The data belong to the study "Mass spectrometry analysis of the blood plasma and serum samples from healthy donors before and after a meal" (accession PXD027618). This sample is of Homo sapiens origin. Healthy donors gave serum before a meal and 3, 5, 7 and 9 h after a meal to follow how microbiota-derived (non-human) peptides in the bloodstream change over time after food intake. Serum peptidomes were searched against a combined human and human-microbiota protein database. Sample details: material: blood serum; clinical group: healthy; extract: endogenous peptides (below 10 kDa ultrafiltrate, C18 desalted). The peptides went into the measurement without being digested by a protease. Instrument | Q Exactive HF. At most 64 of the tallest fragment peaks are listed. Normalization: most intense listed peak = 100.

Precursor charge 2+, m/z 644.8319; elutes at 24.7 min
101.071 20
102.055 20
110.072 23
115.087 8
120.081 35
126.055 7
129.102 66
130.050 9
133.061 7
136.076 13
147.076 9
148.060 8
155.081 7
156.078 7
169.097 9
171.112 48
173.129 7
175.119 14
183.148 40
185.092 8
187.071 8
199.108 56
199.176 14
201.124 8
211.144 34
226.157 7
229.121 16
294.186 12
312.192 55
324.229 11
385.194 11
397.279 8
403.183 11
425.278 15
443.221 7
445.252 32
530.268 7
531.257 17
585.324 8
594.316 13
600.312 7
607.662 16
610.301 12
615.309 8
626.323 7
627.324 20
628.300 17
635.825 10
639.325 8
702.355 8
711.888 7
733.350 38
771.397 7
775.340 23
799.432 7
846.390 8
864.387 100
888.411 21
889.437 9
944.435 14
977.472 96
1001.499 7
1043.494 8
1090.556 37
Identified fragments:
403.18  y4
733.35  y7
864.39  y8
977.47  y9
1090.56  y10
199.11  b2
312.19  b3
425.28  b4
600.31  b11++
187.07  y2-H2O
628.30  y6-H2O
171.11  a2
397.28  a4
635.83  precursor-H2O++
183.15  internal-PI-CO
185.09  internal-SP
211.14  internal-PI
324.23  internal-PII
Peptide matches:
#1 TPIIMSRSPTDA - 99%
Modified residues: none | Chemical formula: C54H93N15O19S | Share of listed intensity explained: 49% | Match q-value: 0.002 | Protein: Rap1 GTPase-activating protein 2 (RAP1GAP2, Q684P5) | Residues the ladder does not order: T1-P2, S6-S8, P9-D11